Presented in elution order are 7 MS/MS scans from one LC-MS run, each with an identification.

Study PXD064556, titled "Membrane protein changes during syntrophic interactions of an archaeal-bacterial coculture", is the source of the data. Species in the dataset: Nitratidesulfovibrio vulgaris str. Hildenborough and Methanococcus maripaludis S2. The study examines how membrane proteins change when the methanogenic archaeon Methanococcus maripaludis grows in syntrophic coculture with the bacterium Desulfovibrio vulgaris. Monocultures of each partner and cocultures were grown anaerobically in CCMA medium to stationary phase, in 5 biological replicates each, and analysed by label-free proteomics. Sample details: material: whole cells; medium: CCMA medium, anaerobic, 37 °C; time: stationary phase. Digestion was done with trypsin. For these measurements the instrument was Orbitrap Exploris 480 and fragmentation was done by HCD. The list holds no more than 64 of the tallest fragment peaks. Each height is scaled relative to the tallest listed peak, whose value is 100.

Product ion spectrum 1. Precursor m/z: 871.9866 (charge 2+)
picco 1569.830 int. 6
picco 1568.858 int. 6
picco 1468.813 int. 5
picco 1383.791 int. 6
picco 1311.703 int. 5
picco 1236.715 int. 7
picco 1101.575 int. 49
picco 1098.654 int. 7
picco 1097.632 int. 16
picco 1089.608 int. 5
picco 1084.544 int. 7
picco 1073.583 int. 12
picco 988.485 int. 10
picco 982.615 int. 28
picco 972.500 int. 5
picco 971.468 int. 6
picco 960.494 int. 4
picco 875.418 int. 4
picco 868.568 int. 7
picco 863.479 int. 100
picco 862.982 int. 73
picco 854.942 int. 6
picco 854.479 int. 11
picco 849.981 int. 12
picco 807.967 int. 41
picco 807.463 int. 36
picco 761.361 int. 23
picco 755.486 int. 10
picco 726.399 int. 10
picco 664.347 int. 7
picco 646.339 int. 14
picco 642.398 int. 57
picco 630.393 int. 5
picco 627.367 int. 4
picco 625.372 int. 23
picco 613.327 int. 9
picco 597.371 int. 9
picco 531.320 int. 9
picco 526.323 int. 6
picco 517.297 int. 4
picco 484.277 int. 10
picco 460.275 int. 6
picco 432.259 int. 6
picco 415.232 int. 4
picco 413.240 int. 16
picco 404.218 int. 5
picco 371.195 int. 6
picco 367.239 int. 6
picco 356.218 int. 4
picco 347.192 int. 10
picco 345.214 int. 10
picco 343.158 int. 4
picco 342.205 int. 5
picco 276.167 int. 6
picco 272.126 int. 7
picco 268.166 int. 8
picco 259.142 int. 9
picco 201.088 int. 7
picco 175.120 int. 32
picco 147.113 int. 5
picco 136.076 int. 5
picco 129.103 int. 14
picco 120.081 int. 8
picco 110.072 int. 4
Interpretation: EAAAFRDNLIPLGVTR (99%)
PTMs: none
Molecular formula: C77H127N23O23
Mass error: +6.4 ppm
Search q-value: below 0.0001
Protein: ThiH protein (thiH, Q72AA4)
Marked peaks:
175.120  y1
276.167  y2
432.259  y4
642.398  y6
755.486  y7
868.568  y8
982.615  y9
1097.632  y10
627.367  y11++
807.463  y15++
201.088  b2
272.126  b3
343.158  b4
646.339  b6
761.361  b7
875.418  b8
988.485  b9
1101.575  b10
1311.703  b12
1568.858  b15
259.142  y2-NH3
415.232  y4-NH3
625.372  y6-NH3
1236.715  y11-NH3
1383.791  y12-NH3
971.468  b9-NH3
1084.544  b10-NH3
960.494  a9
1073.583  a10
862.982  precursor-H2O++
863.479  precursor-NH3++
268.166  internal-PLG
367.239  internal-PLGV
120.081  immonium F
807.967  y15++ M+1

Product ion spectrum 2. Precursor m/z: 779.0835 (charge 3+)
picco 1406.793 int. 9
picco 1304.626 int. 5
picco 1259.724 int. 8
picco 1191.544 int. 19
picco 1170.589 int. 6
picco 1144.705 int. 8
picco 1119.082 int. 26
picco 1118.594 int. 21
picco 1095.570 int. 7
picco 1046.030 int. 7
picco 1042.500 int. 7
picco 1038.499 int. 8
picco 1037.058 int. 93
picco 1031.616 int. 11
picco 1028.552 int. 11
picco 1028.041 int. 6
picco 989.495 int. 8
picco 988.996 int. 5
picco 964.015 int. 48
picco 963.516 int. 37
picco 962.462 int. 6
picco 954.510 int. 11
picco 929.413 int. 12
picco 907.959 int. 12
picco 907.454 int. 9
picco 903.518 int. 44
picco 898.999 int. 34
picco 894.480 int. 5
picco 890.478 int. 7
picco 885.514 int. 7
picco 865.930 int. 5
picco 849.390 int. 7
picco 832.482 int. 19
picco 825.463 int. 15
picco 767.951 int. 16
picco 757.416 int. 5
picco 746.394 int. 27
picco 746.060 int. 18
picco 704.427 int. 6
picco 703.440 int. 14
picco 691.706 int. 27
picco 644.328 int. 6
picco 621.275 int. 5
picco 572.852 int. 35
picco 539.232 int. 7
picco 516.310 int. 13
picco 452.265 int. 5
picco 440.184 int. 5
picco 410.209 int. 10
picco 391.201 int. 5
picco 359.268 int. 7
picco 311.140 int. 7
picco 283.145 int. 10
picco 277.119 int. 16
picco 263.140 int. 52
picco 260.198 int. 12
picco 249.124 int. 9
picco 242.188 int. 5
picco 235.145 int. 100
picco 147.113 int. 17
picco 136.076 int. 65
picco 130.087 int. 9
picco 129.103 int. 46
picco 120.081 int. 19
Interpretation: VYFEFDKFDLKAESKEVLK (99%)
PTMs: none
Molecular formula: C111H167N23O32
Mass error: +6.0 ppm
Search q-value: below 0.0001
Protein: Peptidoglycan-associated lipoprotein (pal, Q726K3)
Marked peaks:
147.113  y1
260.198  y2
359.268  y3
703.440  y6
832.482  y7
903.518  y8
452.265  y8++
1031.616  y9
516.310  y9++
1144.705  y10
572.852  y10++
1259.724  y11
1406.793  y12
767.951  y13++
825.463  y14++
898.999  y15++
963.516  y16++
1037.058  y17++
691.706  y17+++
1118.594  y18++
746.060  y18+++
263.140  b2
410.209  b3
1191.544  b9
1304.626  b10
988.996  b16++
129.103  y1-H2O
130.087  y1-NH3
242.188  y2-H2O
885.514  y8-H2O
890.478  y15-NH3++
954.510  y16-H2O++
1028.041  y17-H2O++
1028.552  y17-NH3++
235.145  a2
249.124  internal-FE-CO
277.119  internal-FE
283.145  internal-YF-CO
311.140  internal-YF
391.201  internal-FDK
440.184  internal-YFE
120.081  immonium F
136.076  immonium Y
746.394  y18+++ M+1
964.015  y16++ M+1
989.495  b16++ M+1

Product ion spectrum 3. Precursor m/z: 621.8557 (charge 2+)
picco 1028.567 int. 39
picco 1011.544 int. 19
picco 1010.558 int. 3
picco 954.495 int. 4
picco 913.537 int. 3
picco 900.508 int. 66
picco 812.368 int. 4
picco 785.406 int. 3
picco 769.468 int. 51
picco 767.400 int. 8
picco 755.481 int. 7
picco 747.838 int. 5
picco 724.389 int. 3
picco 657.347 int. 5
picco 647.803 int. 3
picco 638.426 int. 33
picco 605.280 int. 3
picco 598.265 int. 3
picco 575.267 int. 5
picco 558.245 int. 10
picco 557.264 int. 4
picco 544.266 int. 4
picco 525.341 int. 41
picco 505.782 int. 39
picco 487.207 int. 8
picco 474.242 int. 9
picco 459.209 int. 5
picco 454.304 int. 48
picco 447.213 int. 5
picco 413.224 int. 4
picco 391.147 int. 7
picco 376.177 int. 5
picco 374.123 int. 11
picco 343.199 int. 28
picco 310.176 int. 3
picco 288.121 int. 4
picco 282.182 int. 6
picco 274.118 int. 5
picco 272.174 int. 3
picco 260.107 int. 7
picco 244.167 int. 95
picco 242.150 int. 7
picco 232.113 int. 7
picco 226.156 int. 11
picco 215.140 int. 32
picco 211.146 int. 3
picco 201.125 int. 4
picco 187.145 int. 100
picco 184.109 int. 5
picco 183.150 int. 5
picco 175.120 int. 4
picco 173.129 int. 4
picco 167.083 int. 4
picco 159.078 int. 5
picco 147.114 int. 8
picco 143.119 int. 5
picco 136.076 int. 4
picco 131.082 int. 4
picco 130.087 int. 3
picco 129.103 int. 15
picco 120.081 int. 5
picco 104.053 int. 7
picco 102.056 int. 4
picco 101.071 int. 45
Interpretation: TLQMMLAPIPK (99%)
PTMs: none
Molecular formula: C56H99N13O14S2
Mass error: +7.4 ppm
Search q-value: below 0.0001
Protein: Translation initiation factor IF-3 (infC, Q728R6)
Marked peaks:
147.114  y1
244.167  y2
454.304  y4
525.341  y5
638.426  y6
769.468  y7
900.508  y8
1028.567  y9
215.140  b2
343.199  b3
474.242  b4
605.280  b5
129.103  y1-H2O
130.087  y1-NH3
226.156  y2-H2O
1011.544  y9-NH3
187.145  a2
183.150  internal-PI-CO
211.146  internal-PI
232.113  internal-QM-CO
242.150  internal-LQ
260.107  internal-QM
282.182  internal-LAP
376.177  internal-MML
391.147  internal-QMM
413.224  internal-MLAP
447.213  internal-MMLA
101.071  immonium Q
104.053  immonium M

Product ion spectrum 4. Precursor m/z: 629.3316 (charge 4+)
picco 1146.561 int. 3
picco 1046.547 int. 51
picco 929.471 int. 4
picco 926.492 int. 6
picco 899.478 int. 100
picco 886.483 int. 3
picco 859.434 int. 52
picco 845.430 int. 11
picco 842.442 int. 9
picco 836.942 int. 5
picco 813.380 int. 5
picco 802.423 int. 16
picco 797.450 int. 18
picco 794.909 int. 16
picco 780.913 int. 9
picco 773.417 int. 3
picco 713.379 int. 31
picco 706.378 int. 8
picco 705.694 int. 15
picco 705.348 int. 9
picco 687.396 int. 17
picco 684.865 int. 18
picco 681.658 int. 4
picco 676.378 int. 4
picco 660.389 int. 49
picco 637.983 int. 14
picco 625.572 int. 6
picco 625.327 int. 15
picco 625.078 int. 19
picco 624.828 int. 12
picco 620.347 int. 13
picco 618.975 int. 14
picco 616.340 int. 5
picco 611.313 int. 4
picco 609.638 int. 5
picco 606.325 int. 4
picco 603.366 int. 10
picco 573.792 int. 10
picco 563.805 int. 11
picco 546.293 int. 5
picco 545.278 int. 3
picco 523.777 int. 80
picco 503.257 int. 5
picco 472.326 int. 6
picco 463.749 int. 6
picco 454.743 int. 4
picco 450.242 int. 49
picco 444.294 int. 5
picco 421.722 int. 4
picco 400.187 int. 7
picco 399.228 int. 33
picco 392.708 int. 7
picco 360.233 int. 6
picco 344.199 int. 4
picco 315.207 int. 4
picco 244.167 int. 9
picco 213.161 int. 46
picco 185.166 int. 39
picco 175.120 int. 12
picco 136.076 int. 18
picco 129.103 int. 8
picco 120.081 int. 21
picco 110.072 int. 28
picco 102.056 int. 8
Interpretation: RNELRDAASLLEGYEHGMALLR (99%)
PTMs: none
Molecular formula: C107H176N34O34S
Mass error: +6.5 ppm
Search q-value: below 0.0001
Protein: DNA repair protein RecN (recN, Q728Y9)
Marked peaks:
175.120  y1
472.326  y4
603.366  y5
660.389  y6
797.450  y7
399.228  y7++
545.278  y9++
1146.561  y10
573.792  y10++
392.708  b6++
926.492  b8
463.749  b8++
563.805  b10++
620.347  b11++
684.865  b12++
713.379  b13++
794.909  b14++
859.434  b15++
618.975  b16+++
637.983  b17+++
681.658  b18+++
705.348  b19+++
454.743  b8-H2O++
624.828  precursor-H2O++++
625.078  precursor-NH3++++
102.056  immonium E
110.072  immonium H
136.076  immonium Y
625.327  precursor-NH3++++ M+1
625.572  precursor-NH3++++ M+2
Likely also present: KFETLLLLSPELAADAR [z=3] - y5 503.257, y6 616.340, y8 842.442, y9 929.471

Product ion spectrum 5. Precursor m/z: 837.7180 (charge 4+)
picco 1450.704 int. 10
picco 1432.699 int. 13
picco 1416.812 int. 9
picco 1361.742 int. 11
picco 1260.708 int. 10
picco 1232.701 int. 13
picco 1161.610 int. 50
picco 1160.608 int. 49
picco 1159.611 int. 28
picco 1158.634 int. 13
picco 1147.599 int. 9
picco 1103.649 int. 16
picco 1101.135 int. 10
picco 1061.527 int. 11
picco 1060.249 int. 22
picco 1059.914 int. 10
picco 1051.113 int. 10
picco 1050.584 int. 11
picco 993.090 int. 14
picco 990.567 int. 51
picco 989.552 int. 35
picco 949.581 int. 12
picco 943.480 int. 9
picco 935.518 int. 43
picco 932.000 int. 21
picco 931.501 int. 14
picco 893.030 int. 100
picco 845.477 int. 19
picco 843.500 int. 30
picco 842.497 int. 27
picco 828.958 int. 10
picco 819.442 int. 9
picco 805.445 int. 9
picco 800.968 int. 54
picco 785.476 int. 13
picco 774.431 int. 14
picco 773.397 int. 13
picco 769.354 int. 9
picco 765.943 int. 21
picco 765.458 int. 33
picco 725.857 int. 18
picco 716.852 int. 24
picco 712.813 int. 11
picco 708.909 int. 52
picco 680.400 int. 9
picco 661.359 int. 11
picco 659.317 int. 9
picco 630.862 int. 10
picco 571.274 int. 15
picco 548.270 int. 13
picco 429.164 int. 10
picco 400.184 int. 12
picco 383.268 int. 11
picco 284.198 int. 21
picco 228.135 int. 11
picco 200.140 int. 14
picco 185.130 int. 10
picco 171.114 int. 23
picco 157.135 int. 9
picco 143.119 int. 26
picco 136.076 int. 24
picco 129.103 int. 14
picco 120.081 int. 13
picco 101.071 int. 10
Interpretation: AVLVLGHMNPDTDSIIAAIGVADLMTKRGVAAK (90%)
PTMs: none
Molecular formula: C146H251N41O44S2
Mass error: +9.7 ppm
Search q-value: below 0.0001
Protein: inorganic diphosphatase (ppaC, Q72BJ9)
Marked peaks:
1260.708  y12
630.862  y12++
680.400  y13++
1416.812  y14
708.909  y14++
765.458  y15++
800.968  y16++
893.030  y18++
949.581  y19++
993.090  y20++
1101.135  y22++
1158.634  y23++
1059.914  y31+++
171.114  b2
284.198  b3
383.268  b4
935.518  b9
1147.599  b11
1450.704  b14
725.857  b14++
129.103  y1-H2O
200.140  y2-H2O
1432.699  b14-H2O
716.852  b14-H2O++
773.397  b15-H2O++
143.119  a2
157.135  internal-IA-CO
185.130  internal-IA
228.135  internal-GVA
429.164  internal-PDTD
1060.249  y31+++ M+1

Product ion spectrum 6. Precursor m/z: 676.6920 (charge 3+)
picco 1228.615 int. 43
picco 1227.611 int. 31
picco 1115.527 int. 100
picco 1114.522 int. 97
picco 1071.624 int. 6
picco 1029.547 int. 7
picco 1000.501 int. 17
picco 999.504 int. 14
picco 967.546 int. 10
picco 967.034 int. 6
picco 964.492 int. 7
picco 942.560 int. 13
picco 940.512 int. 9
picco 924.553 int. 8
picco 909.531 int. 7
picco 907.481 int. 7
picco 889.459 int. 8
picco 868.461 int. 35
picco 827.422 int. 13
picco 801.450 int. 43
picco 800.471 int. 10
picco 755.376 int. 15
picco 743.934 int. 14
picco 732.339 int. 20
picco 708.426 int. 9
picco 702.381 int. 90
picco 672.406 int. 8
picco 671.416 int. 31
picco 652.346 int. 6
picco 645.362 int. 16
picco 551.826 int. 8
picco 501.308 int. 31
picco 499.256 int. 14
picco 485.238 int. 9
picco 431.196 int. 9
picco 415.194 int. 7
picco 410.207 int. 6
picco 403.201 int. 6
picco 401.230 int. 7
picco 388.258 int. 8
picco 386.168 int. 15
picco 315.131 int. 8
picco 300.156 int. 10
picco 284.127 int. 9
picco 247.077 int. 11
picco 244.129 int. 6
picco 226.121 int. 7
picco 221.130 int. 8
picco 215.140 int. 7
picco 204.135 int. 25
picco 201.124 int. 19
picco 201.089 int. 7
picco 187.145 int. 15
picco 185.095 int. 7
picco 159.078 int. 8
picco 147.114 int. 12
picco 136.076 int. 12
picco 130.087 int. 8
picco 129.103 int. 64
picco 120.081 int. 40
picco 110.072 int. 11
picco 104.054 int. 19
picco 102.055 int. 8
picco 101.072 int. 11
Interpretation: (pyro)-QASITRDLMDIVGGAEALKG (90%)
PTMs: cyclisation to pyroglutamate on the N-terminus
Molecular formula: C86H146N24O30S
Mass error: +9.1 ppm
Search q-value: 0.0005
Protein: ATP synthase gamma chain (atpG, Q72E03)
Marked peaks:
204.135  y2
388.258  y4
645.362  y7
702.381  y8
801.450  y9
401.230  y9++
755.376  b7
868.461  b8
999.504  b9
1114.522  b10
1227.611  b11
315.131  internal-GGAE
101.072  immonium Q
102.055  immonium E
104.054  immonium M
1000.501  b9 M+1
1115.527  b10 M+1
1228.615  b11 M+1
Likely also present: SAQQLGELLFGTLGLPTVGK [z=3] - y1 147.114, b2 159.078, b4 415.194, y5 501.308, y7 671.416, b9 940.512

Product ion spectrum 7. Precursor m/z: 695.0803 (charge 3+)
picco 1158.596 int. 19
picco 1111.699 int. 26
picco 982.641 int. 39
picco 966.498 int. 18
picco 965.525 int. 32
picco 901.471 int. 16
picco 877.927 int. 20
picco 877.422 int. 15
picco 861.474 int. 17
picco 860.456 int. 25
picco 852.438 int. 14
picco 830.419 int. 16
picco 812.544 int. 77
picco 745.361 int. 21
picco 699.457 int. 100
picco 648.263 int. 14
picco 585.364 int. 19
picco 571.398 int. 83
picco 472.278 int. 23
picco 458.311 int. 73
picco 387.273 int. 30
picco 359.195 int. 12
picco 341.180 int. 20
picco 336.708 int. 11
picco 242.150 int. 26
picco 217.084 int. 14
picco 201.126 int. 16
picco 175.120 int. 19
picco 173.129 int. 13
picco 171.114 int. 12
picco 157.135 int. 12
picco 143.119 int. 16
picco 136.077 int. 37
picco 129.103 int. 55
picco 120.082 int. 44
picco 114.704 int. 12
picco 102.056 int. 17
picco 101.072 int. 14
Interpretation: SGLTLIMNAAEGLLQLAVLR (90%)
PTMs: none
Molecular formula: C92H163N25O27S
Mass error: +15.3 ppm
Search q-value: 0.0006
Protein: Glycoprotease family protein, putative (DVU_0864, Q72DR5)
Marked peaks:
175.120  y1
387.273  y3
458.311  y4
571.398  y5
699.457  y6
812.544  y7
982.641  y9
1111.699  y10
359.195  b4
472.278  b5
585.364  b6
901.471  b9
1158.596  b12
341.180  b4-H2O
143.119  internal-GL-CO
171.114  internal-GL
242.150  internal-LQ
101.072  immonium Q
102.056  immonium E